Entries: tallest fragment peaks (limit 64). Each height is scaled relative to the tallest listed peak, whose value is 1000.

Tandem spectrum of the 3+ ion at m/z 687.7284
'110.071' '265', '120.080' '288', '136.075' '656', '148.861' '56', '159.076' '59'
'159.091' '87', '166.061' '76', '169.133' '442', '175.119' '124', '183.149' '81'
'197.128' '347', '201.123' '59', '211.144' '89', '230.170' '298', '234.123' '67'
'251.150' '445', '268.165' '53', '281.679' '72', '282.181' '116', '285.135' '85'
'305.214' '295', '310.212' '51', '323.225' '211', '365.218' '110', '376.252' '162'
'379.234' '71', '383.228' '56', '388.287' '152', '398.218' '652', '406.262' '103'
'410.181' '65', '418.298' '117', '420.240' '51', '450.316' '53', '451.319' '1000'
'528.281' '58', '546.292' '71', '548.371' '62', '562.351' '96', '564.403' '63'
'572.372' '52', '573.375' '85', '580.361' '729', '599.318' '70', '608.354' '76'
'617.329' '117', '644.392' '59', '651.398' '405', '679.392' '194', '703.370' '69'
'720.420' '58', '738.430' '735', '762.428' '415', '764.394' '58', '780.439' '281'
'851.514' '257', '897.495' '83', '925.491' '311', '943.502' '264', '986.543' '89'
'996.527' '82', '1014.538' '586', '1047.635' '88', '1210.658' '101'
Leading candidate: IHFPLATYAPVISAEK(tmtpro)
Est. probability: 99%
Runners-up: none found
Elemental formula: C92[13C]7H154N20[15N]2O25; Theoretical neutral mass: 2060.1631 Da; Precursor error: +0.1 ppm; Share of listed intensity explained: 81%; Measured neutral mass: 2060.163 Da; Stretches of unproven order: I1-H2, P4-L5, P10-V11
Fragment assignments: 451.319 (y(1) +K(tmtpro)), 580.361 (y(2) +E), 651.398 (y(3) +A), 738.430 (y(4) +S), 851.514 (y(5) +I), 1047.635 (y(7) +PV), 251.150 (b(2) +IH), 398.218 (b(3) +F), 608.354 (b(5) +PL), 679.392 (b(6) +A), 780.439 (b(7) +T), 943.502 (b(8) +Y), 1014.538 (b(9) +A), 1210.658 (b(11) +PV), 562.351 (y(2)-H2O), 281.679 (y(2)-H2O++), 720.420 (y(4)-H2O), 897.495 (y(14)-NH3++), 762.428 (b(7)-H2O), 925.491 (b(8)-H2O), 996.527 (b(9)-H2O), 986.543 (a(9)), 159.076 (int(SA)), 169.133 (int(PV-CO)), 183.149 (int(PL-CO)), 197.128 (int(PV)), 201.123 (int(IS)), 211.144 (int(PL)), 268.165 (int(APV)), 282.181 (int(PLA)), 285.135 (int(HF)), 310.212 (int(PVI)), 383.228 (int(PLAT)), 546.292 (int(PLATY)), 617.329 (int(PLATYA)), 110.071 (imm H), 120.080 (imm F), 136.075 (imm Y), 305.214 (intact tag)

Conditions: Material from Mus musculus was analysed. Recorded for this sample: material: chondrocytes; extract: total protein (unenriched); fraction: 10. The digestion used trypsin. Run on Orbitrap Fusion Lumos.